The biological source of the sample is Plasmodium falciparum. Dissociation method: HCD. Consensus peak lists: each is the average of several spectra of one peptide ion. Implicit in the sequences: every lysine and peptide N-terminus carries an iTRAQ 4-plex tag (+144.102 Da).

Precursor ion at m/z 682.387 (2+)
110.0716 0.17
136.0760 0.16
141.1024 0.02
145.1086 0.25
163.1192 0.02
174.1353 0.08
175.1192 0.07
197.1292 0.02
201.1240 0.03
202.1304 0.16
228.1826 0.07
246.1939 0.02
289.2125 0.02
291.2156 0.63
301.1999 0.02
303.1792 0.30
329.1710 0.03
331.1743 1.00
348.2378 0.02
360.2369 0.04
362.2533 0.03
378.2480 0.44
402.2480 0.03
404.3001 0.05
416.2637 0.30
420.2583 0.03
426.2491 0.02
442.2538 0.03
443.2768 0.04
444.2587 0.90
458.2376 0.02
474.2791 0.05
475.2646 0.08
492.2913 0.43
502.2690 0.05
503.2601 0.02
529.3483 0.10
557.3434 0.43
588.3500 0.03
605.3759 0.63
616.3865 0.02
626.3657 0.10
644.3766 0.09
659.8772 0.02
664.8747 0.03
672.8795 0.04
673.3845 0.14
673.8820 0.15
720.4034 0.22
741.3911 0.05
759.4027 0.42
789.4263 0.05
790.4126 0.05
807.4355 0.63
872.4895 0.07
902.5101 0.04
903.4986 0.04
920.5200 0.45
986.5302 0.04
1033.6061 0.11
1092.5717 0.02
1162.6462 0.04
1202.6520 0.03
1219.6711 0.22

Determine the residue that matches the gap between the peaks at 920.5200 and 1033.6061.
It works out to 113.0861, which fits leucine or isoleucine (L/I) (residue mass 113.0841).

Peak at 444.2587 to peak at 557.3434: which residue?
The step is 113.0847; leucine or isoleucine (L/I) has residue mass 113.0841 and matches it.

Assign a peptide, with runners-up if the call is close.
GEILSDINSK (prob. 0.99)

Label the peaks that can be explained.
{"tag ion": 145.1086, "a1": 174.1353, "internal-LS": 201.1240, "b1": 202.1304, "y1": 291.2156, "a2": 303.1792, "b2": 331.1743, "y2-H2O": 360.2369, "y2": 378.2480, "a3": 416.2637, "b3-H2O": 426.2491, "b3": 444.2587, "y3-H2O": 474.2791, "y3-NH3": 475.2646, "y3": 492.2913, "a4": 529.3483, "b4": 557.3434, "y4-NH3": 588.3500, "y4": 605.3759, "a5": 616.3865, "b5-H2O": 626.3657, "b5": 644.3766, "p-H2O 2+": 673.3845, "p-NH3 2+": 673.8820, "y5": 720.4034, "b6-H2O": 741.3911, "b6": 759.4027, "y6-H2O": 789.4263, "y6-NH3": 790.4126, "y6": 807.4355, "b7": 872.4895, "y7-H2O": 902.5101, "y7-NH3": 903.4986, "y7": 920.5200, "b8": 986.5302, "y8": 1033.6061, "y9": 1162.6462}

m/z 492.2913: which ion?
m/z 492.2913 corresponds to y3, i.e. the last 3 residues (NSK), charge 1+.

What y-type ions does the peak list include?
y1, y2, y3, y4, y5, y6, y7, y8 and y9.

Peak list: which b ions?
b1, b2, b3, b4, b5, b6, b7 and b8.